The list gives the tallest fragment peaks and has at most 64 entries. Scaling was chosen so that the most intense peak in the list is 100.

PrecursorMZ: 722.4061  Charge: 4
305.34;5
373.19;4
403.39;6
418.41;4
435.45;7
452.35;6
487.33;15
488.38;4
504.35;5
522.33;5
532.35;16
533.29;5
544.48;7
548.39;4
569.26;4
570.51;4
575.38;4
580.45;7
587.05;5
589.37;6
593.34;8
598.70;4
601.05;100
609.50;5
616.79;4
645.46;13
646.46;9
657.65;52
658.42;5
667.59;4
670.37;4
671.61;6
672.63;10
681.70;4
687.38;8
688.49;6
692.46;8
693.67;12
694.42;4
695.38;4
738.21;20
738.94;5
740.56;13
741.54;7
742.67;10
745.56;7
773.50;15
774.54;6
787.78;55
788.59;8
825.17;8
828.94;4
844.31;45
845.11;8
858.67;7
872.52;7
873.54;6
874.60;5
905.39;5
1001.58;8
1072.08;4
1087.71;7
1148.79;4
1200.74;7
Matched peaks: 403.39: y3, 532.35: y4, 645.46: y5, 773.50: y6, 872.52: y7, 1001.58: y8, 1148.79: y9, 738.21: y13^2, 787.78: y14^2, 844.31: y15^2, 418.41: b1, 745.56: b4, 858.67: b5, 487.33: b6^2, 1087.71: b7, 1200.74: b8, 601.05: b8^2, 657.65: b9^2, 742.67: b11^2, 693.67: y12-H2O^2, 533.29: y4 13C, 774.54: y6 13C
Putative IDs: {"(itraq8)-INNVIDNLIVAPGTFEVQIEEVR": "fairly high"}
Mods: an iTRAQ 8-plex tag on the N-terminus
Monoisotopic mass: 2885.5805 Da
Precursor error: +5.1 ppm
Matched intensity: 63%
Backbone bonds with an ion: 16 of 22
Residues the ladder does not order: N2-V4, P12-T14, E21-R23

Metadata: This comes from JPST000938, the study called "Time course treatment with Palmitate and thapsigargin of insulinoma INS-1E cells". The sample derives from Rattus rattus. Sample details: material: INS-1E insulinoma cells; strain: INS-1E. Protein digestion was performed with trypsin. The instrument in this experiment was LTQ Orbitrap Velos; ions were fragmented by CID. The fragment scans are low resolution (about ±0.5 m/z).